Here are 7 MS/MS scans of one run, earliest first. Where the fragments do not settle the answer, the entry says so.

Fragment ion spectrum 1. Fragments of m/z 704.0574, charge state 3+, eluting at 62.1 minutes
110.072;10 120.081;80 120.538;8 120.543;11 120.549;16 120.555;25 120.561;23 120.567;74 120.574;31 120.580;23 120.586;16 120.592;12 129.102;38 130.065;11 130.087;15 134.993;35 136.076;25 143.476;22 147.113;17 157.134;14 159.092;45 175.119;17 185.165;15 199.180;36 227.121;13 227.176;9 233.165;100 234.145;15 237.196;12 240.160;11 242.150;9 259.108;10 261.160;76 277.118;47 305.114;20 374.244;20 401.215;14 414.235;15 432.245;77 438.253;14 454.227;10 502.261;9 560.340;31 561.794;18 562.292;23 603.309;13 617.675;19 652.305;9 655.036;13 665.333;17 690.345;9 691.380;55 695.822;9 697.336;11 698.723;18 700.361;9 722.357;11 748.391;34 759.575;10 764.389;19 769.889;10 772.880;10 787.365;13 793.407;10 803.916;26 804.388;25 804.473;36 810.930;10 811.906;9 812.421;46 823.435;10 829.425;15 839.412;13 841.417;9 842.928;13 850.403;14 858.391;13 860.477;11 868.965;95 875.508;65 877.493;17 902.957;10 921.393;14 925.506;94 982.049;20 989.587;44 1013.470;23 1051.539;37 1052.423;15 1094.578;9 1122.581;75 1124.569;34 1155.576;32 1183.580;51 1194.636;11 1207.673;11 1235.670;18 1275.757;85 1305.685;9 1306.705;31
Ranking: {"FLILQGEVEAIALMKPTSK, carrying a sodium ion in place of a proton (+21.982 Da) at an undetermined site": "fairly confident"}
Fragment assignments: 120.081 -> imm F; 129.102 -> y(1)-H2O; 130.087 -> y(1)-NH3; 147.113 -> y(1); 199.180 -> internal LI-CO; 227.176 -> internal LI; 233.165 -> a(2); 234.145 -> y(2); 242.150 -> internal LQ; 261.160 -> b(2); 374.244 -> b(3); 414.235 -> y(4)-H2O; 432.245 -> y(4); 438.253 -> y(8)++; 560.340 -> y(5); 655.036 -> y(18)+++; 691.380 -> y(6); 748.391 -> y(14)++; 803.916 -> y(15)-NH3++; 804.473 -> y(7); 812.421 -> y(15)++; 823.435 -> b(7); 868.965 -> y(16)++; 875.508 -> y(8); 925.506 -> y(17)++; 982.049 -> y(18)++; 1051.539 -> b(9); 1094.578 -> a(10); 1122.581 -> b(10); 1207.673 -> a(11); 1235.670 -> b(11); 1306.705 -> b(12)

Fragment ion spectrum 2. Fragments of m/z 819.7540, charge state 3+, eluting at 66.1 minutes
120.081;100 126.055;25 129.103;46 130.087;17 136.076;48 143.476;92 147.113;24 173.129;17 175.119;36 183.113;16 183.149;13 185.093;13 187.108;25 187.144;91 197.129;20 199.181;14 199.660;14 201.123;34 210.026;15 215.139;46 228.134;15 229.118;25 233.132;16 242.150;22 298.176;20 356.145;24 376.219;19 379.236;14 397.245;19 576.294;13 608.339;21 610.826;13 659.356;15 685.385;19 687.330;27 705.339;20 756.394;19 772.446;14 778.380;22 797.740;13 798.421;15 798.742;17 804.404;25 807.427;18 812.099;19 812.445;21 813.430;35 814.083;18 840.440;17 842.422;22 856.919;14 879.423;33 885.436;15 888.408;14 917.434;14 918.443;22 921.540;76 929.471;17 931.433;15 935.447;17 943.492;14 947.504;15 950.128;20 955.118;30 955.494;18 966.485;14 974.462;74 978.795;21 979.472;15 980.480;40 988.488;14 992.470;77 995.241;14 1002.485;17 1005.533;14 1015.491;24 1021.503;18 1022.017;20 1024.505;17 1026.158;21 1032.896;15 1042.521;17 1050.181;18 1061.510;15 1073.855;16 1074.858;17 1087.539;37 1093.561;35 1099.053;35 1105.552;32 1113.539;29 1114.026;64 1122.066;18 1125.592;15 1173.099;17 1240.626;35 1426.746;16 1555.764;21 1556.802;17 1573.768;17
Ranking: {"ITTVLN(-nh3)MKPEEILGMVEEAAGTK": "tentative"}
Fragment assignments: 129.103 -> y(1)-H2O; 130.087 -> y(1)-NH3; 147.113 -> y(1); 187.144 -> a(2); 197.129 -> b(2)-H2O; 215.139 -> b(2); 298.176 -> b(3)-H2O; 356.145 -> internal PEE; 376.219 -> y(4); 397.245 -> b(4)-H2O; 576.294 -> y(6); 687.330 -> y(7)-H2O; 705.339 -> y(7); 756.394 -> b(7); 778.380 -> y(15)-H2O++; 804.404 -> y(8); 814.083 -> p-NH3+++; 917.434 -> y(9)-H2O; 935.447 -> y(9); 974.462 -> y(10)-H2O; 992.470 -> y(10); 1022.017 -> y(19)++; 1087.539 -> y(11)-H2O; 1093.561 -> b(10)-NH3; 1105.552 -> y(11); 1122.066 -> y(21)++; 1555.764 -> y(15)-H2O; 1573.768 -> y(15)

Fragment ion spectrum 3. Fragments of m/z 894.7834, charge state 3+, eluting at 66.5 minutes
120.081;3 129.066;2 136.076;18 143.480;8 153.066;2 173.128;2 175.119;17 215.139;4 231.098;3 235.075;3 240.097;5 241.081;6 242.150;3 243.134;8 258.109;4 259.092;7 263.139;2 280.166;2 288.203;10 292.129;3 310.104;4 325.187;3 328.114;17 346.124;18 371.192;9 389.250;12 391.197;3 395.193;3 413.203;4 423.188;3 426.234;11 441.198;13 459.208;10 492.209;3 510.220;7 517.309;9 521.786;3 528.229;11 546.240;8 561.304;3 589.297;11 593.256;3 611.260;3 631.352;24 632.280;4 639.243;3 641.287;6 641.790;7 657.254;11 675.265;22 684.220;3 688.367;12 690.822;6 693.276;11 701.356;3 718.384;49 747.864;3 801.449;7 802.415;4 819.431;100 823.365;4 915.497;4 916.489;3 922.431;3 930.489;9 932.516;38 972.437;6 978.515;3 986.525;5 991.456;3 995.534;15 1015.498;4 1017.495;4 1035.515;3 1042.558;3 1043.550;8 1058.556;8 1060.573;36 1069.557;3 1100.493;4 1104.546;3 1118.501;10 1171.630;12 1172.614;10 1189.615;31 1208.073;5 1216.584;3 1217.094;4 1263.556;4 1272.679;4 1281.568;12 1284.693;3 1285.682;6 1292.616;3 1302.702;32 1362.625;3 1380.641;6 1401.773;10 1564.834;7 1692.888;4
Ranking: {"(ac)-TDSLSM(ox)PSIQYVLEQLTSNQTLR": "leaning"}
Fragment assignments: 136.076 -> imm Y; 175.119 -> y(1); 215.139 -> internal LT; 231.098 -> a(2); 235.075 -> internal SM(ox); 240.097 -> internal EQ-H2O; 241.081 -> b(2)-H2O; 242.150 -> internal IQ; 243.134 -> internal LE; 258.109 -> internal EQ; 259.092 -> b(2); 263.139 -> internal YV; 288.203 -> y(2); 292.129 -> internal QY; 328.114 -> b(3)-H2O; 346.124 -> b(3); 371.192 -> internal LEQ; 389.250 -> y(3); 391.197 -> internal QYV; 426.234 -> internal PSIQ; 441.198 -> b(4)-H2O; 459.208 -> b(4); 517.309 -> y(4); 521.786 -> y(9)-H2O++; 528.229 -> b(5)-H2O; 546.240 -> b(5); 589.297 -> internal PSIQY; 631.352 -> y(5); 675.265 -> b(6)-H2O; 688.367 -> internal PSIQYV; 693.276 -> b(6); 701.356 -> y(6)-NH3; 718.384 -> y(6); 819.431 -> y(7); 915.497 -> y(8)-NH3; 932.516 -> y(8); 972.437 -> b(9)-H2O; 986.525 -> y(17)-H2O++; 995.534 -> y(17)++; 1042.558 -> y(9)-H2O; 1043.550 -> y(9)-NH3; 1060.573 -> y(9); 1100.493 -> b(10)-H2O; 1118.501 -> b(10); 1189.615 -> y(10); 1263.556 -> b(11)-H2O; 1281.568 -> b(11); 1284.693 -> y(11)-H2O; 1285.682 -> y(11)-NH3; 1302.702 -> y(11); 1362.625 -> b(12)-H2O; 1380.641 -> b(12); 1401.773 -> y(12); 1564.834 -> y(13); 1692.888 -> y(14)

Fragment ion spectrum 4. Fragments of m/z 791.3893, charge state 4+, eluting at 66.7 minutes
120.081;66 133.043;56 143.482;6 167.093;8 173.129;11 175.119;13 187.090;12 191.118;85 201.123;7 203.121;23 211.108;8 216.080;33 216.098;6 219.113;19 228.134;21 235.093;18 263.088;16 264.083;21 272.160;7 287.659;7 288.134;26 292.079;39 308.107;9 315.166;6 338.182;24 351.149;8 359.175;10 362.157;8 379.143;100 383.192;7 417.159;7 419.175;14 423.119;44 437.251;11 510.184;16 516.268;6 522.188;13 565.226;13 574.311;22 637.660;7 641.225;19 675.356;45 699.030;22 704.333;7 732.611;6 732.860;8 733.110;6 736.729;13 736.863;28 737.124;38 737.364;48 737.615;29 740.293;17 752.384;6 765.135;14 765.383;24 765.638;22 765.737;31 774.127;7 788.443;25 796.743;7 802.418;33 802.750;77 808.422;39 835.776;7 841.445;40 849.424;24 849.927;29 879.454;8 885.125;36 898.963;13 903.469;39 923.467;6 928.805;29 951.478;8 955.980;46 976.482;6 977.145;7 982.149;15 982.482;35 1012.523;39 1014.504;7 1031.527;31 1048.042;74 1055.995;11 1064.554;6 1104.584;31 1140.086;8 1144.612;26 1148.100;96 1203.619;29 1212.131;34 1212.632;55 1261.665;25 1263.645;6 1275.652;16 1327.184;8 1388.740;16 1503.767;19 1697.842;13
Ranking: {"AFC(cam)MMVQSLAINVH(cam)DLMLQDITHVYR": "fairly confident"}
Formula: C138H220N38O39S4
Mass error: -0.1 ppm
Explained intensity: 76%
Order not shown by the fragments: A1-F2
Fragment assignments: 120.081 -> imm F; 133.043 -> imm C(cam); 173.129 -> internal SL-CO; 175.119 -> y(1); 191.118 -> a(2); 201.123 -> internal SL; 216.098 -> internal QS; 219.113 -> b(2); 228.134 -> internal VQ; 235.093 -> internal MM-CO; 263.088 -> internal MM; 264.083 -> internal C(cam)M-CO; 272.160 -> internal SLA; 287.659 -> y(4)++; 292.079 -> internal C(cam)M; 308.107 -> internal FC(cam); 315.166 -> internal VQS; 338.182 -> y(2); 351.149 -> a(3); 359.175 -> internal MVQ; 362.157 -> internal MMV; 379.143 -> b(3); 423.119 -> internal C(cam)MM; 437.251 -> y(3); 510.184 -> b(4); 516.268 -> y(8)++; 522.188 -> internal C(cam)MMV; 574.311 -> y(4); 637.660 -> y(15)+++; 641.225 -> b(5); 675.356 -> y(5); 699.030 -> y(17)+++; 736.729 -> y(18)+++; 736.863 -> y(24)++++; 740.293 -> b(6); 752.384 -> y(12)++; 765.737 -> y(19)+++; 788.443 -> y(6); 808.422 -> y(20)+++; 841.445 -> y(21)+++; 849.424 -> y(13)++; 849.927 -> y(13)++ iso1; 885.125 -> y(22)+++; 898.963 -> y(14)++; 903.469 -> y(7); 928.805 -> y(23)+++; 955.980 -> y(15)++; 982.149 -> y(24)+++; 982.482 -> y(24)+++ iso1; 1012.523 -> y(16)++; 1014.504 -> y(8)-NH3; 1031.527 -> y(8); 1048.042 -> y(17)++; 1104.584 -> y(18)++; 1144.612 -> y(9); 1148.100 -> y(19)++; 1203.619 -> y(20)-NH3++; 1212.131 -> y(20)++; 1212.632 -> y(20)++ iso1; 1261.665 -> y(21)++; 1275.652 -> y(10); 1327.184 -> y(22)++; 1388.740 -> y(11); 1503.767 -> y(12); 1697.842 -> y(13)

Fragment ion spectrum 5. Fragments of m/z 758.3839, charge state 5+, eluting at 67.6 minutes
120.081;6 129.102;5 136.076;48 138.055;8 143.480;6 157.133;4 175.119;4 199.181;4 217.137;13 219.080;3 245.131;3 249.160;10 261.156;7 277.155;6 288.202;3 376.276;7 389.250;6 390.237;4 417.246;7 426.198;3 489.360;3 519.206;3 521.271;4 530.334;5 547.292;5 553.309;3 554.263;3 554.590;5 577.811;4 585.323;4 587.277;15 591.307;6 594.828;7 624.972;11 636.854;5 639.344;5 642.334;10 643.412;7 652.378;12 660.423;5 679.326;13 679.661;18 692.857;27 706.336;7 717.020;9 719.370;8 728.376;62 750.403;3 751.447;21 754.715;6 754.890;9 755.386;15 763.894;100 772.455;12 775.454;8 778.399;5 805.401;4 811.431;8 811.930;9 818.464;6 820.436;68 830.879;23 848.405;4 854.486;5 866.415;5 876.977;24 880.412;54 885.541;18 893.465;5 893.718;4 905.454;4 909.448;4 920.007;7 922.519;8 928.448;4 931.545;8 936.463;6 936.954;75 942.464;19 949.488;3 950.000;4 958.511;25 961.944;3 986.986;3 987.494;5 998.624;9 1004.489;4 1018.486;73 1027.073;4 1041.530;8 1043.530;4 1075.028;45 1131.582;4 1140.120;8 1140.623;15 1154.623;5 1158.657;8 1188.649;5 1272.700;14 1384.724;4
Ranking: {"AM(ox)N(deam)GVTEKDRPSVEEVIYLLAATELVHVDSDKNK": "fairly confident"}
Formula: C163H267N43O58S
Mass error: -4.1 ppm
Explained intensity: 72%
Order not shown by the fragments: A1-M2, N3-E15, S30-D31, N33-K34
Fragment assignments: 129.102 -> y(1)-H2O; 136.076 -> imm Y; 219.080 -> b(2); 249.160 -> internal IY-CO; 261.156 -> y(2); 277.155 -> internal IY; 389.250 -> y(3); 390.237 -> internal IYL; 426.198 -> b(5)-CH4SO; 521.271 -> y(9)++; 547.292 -> y(15)+++; 577.811 -> y(10)++; 587.277 -> b(16)+++; 591.307 -> y(5); 624.972 -> b(17)+++; 639.344 -> y(17)+++; 642.334 -> y(11)++; 679.326 -> b(18)+++; 679.661 -> b(18)+++ iso1; 692.857 -> y(12)++; 706.336 -> y(6); 717.020 -> b(19)+++; 719.370 -> y(13)-H2O++; 728.376 -> y(13)++; 754.715 -> b(20)+++; 754.890 -> y(14)-H2O++; 755.386 -> y(14)-NH3++; 763.894 -> y(14)++; 778.399 -> b(21)+++; 805.401 -> y(7); 811.431 -> y(15)-H2O++; 811.930 -> y(15)-NH3++; 820.436 -> y(15)++; 830.879 -> b(15)++; 876.977 -> y(16)++; 880.412 -> b(16)++; 928.448 -> b(17)-NH3++; 936.954 -> b(17)++; 942.464 -> y(8); 949.488 -> b(26)+++; 950.000 -> y(17)-NH3++; 958.511 -> y(17)++; 1018.486 -> b(18)++; 1041.530 -> y(9); 1075.028 -> b(19)++; 1154.623 -> y(10)

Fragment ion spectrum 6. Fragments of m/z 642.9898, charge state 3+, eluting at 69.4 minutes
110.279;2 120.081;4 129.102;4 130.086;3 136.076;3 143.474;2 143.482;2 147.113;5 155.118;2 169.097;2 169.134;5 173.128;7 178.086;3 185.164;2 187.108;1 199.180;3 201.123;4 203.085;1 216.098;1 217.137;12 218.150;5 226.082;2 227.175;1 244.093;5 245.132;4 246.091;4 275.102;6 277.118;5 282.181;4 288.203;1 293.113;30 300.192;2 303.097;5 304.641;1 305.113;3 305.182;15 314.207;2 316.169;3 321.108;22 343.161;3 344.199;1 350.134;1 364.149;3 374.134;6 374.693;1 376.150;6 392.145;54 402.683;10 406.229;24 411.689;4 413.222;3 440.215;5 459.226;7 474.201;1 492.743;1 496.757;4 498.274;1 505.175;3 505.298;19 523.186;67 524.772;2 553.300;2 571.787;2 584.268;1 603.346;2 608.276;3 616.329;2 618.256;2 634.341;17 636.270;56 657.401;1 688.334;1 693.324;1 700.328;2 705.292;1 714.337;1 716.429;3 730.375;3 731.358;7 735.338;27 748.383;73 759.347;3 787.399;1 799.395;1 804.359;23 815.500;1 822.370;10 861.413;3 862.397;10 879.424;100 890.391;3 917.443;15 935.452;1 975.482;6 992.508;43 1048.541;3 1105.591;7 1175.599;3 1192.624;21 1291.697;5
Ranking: {"(ac)-DYAMIVSLLMNEVTSAK": "leaning"}
Fragment assignments: 129.102 -> y(1)-H2O; 130.086 -> y(1)-NH3; 136.076 -> imm Y; 147.113 -> y(1); 169.097 -> internal VS-H2O; 187.108 -> internal VS; 199.180 -> internal LL-CO; 201.123 -> y(2)-NH3; 203.085 -> internal AM; 216.098 -> internal NE-CO; 217.137 -> internal MI-CO; 218.150 -> y(2); 226.082 -> internal NE-H2O; 227.175 -> internal LL; 244.093 -> internal NE; 245.132 -> internal MI; 246.091 -> internal MN; 282.181 -> internal IVS-H2O; 293.113 -> a(2); 300.192 -> internal IVS; 303.097 -> b(2)-H2O; 305.182 -> y(3); 314.207 -> internal SLL; 316.169 -> internal AMI; 321.108 -> b(2); 343.161 -> internal NEV; 344.199 -> internal MIV; 364.149 -> a(3); 374.134 -> b(3)-H2O; 374.693 -> y(7)++; 392.145 -> b(3); 406.229 -> y(4); 440.215 -> y(8)++; 474.201 -> internal MNEV; 496.757 -> y(9)++; 505.175 -> b(4)-H2O; 505.298 -> y(5); 523.186 -> b(4); 553.300 -> y(10)++; 608.276 -> a(5); 616.329 -> y(6)-H2O; 618.256 -> b(5)-H2O; 634.341 -> y(6); 636.270 -> b(5); 730.375 -> y(7)-H2O; 731.358 -> y(7)-NH3; 735.338 -> b(6); 748.383 -> y(7); 804.359 -> b(7)-H2O; 822.370 -> b(7); 861.413 -> y(8)-H2O; 862.397 -> y(8)-NH3; 879.424 -> y(8); 917.443 -> b(8)-H2O; 935.452 -> b(8); 975.482 -> y(9)-NH3; 992.508 -> y(9); 1048.541 -> b(9); 1105.591 -> y(10); 1175.599 -> y(11)-NH3; 1192.624 -> y(11); 1291.697 -> y(12)

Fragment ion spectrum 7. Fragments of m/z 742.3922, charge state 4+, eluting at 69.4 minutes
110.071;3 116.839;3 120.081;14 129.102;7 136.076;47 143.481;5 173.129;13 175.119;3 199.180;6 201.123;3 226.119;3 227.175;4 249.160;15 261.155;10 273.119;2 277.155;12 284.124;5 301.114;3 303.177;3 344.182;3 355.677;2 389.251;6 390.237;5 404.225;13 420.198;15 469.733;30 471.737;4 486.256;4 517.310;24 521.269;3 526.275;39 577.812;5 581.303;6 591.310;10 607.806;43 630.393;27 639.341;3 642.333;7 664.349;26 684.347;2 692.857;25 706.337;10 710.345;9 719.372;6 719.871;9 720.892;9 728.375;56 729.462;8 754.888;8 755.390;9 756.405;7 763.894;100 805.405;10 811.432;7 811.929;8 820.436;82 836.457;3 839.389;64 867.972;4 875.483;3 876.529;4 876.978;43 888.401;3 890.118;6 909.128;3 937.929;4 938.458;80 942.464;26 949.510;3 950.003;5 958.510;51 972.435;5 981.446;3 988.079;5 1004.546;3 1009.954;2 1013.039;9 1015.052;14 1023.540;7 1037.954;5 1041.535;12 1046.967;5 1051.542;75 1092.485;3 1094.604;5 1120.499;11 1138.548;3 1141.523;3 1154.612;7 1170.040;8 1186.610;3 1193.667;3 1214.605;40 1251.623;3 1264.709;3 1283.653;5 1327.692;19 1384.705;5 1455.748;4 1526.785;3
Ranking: unknown

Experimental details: Taxonomy: Caenorhabditis elegans. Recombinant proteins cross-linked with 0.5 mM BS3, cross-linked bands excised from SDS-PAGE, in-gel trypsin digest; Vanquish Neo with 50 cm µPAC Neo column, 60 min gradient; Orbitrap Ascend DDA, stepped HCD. Recorded for this sample: treatment: BS3 cross-linking; dose: 0.5 mM BS3; extract: in-gel trypsin digest of cross-linked bands. Proteolysis was carried out with trypsin. Data were collected on Orbitrap Ascend.